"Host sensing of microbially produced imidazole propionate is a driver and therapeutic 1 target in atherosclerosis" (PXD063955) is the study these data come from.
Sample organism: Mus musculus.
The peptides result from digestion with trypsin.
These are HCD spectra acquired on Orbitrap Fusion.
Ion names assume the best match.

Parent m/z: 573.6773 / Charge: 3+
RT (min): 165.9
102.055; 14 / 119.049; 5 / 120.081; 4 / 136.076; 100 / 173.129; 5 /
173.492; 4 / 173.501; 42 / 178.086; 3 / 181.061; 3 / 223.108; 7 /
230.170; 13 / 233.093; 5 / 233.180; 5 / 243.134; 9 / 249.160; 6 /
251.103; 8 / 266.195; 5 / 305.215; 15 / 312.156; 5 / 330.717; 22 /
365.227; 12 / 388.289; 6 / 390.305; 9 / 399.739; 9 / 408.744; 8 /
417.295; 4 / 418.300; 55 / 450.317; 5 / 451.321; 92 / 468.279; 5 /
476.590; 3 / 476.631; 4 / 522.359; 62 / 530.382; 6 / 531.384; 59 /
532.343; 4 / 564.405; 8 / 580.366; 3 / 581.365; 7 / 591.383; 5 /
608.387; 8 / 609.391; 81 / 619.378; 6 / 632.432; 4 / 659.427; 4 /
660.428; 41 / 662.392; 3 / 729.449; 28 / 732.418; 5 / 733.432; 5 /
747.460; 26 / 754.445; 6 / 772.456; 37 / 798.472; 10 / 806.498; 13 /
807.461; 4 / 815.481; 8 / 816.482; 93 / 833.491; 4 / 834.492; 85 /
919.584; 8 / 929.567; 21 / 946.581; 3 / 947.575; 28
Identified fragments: imm(Y) = 136.076 | b_5-H2O = 816.482 | y_1 = 451.321 | b_5 = 834.492 | y_3 = 609.391 | y_2 = 522.359 | b_2 = 531.384 | b_1 = 418.300 | b_3 = 660.428 | y_4 = 772.456 | b_6 = 947.575 | b_4-H2O = 729.449 | b_4 = 747.460 | b_6-H2O = 929.567 | intact tag = 305.215 | imm(E) = 102.055 | a_5 = 806.498 | a_1 = 390.305 | int LE = 243.134 | a_6 = 919.584 | int YS = 251.103 | int YS-CO = 223.108 | y_4-H2O = 754.445 | int YS-H2O = 233.093 | y_3-H2O = 591.383 | a_3 = 632.432
Suggested sequence: (tmtpro)-ILESSLYSAK(tmtpro) [99%]
Modified residues: a TMTpro tag on the N-terminus and a TMTpro tag on K10; Formula: C66[13C]14H133N13[15N]4O23; Share of listed intensity explained: 77%; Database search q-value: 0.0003; Protein match: Integrin alpha-5 (Itga5, P11688); Location: 123-132